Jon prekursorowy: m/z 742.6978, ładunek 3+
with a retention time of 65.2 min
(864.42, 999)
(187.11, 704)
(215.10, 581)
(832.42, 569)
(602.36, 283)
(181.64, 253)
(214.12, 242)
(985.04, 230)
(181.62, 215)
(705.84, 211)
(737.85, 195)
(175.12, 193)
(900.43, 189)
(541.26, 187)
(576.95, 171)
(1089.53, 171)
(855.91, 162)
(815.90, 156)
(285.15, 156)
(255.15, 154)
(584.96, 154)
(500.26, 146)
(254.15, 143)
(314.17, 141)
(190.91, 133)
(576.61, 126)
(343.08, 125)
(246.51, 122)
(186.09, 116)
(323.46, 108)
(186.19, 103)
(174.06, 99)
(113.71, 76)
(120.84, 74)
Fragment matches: 175.12 -> y1 | 186.09 -> int NA | 187.11 -> a2 | 214.12 -> int VN | 215.10 -> b2 | 254.15 -> int PGV | 285.15 -> int VNA | 314.17 -> b3 | 541.26 -> int PGVTAD | 602.36 -> y6 | 737.85 -> y14++ | 815.90 -> y16++ | 855.91 -> y17-NH3++ | 864.42 -> y8
ID: DVVNAPGVTADVSHM[Oxidation]DTGAVVR - 0.90
Mods: oxidation on M15 | Formula: C92H152N28O34S | Calculated mass: 2225.0746 Da | Mass error: -1.4 ppm | Backbone bonds with an ion: 7 of 21 | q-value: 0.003 | Neutral mass: 2225.072 Da | Specificity: one end was not made by the enzyme | Residues whose order the peaks leave open: D1-V2, N4-P6, G7-V8, T9-H14, M15-D16, T17-V21

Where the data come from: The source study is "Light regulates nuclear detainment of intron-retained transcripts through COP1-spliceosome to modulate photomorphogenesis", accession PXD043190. Sampled organism(s): Arabidopsis thaliana. Protease used: trypsin. The fragmentation method was HCD, and the measurements were made on Orbitrap Fusion.